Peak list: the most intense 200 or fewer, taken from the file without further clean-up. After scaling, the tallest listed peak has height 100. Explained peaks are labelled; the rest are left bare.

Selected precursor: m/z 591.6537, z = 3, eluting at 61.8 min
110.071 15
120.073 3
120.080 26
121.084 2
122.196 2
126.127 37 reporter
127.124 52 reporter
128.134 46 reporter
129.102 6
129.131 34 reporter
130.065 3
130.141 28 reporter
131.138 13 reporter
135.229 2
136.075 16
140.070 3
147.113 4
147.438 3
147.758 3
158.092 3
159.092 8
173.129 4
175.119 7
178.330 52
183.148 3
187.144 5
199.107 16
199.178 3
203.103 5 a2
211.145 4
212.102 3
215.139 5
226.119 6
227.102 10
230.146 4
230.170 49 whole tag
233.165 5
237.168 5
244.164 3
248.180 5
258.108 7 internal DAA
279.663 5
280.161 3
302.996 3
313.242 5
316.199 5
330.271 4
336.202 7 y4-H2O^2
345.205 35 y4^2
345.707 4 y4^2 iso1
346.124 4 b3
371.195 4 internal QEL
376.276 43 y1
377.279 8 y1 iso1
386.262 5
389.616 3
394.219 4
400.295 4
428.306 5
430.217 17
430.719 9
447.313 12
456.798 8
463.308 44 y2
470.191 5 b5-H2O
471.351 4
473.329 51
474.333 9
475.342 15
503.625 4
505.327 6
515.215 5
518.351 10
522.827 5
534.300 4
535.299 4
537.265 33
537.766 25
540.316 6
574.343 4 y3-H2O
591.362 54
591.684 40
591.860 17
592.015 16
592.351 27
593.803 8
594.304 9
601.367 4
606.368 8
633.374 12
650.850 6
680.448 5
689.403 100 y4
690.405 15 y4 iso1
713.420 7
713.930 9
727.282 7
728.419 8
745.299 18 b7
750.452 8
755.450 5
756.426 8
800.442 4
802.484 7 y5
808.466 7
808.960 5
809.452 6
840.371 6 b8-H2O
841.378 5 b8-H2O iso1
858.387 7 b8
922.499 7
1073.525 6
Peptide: TEDAAQELLLPESK[TMT6plex]
Probability: 99%
Molecular formula: C74[13C]4H130N17[15N]O28
Error: -0.8 ppm
From protein: E3 ubiquitin-protein ligase RNF213 (RNF213, Q63HN8)
Residues: 234-247
Taxon: Homo sapiens
Precursor neutral mass: 1771.939 Da
Residues the ladder does not order: T1-D3, A4-E7, P11-E12

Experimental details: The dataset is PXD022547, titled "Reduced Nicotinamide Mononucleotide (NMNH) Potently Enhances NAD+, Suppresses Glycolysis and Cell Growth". Species: Homo sapiens. Digestion enzyme: trypsin. Run on Orbitrap Fusion Lumos, fragmented with HCD.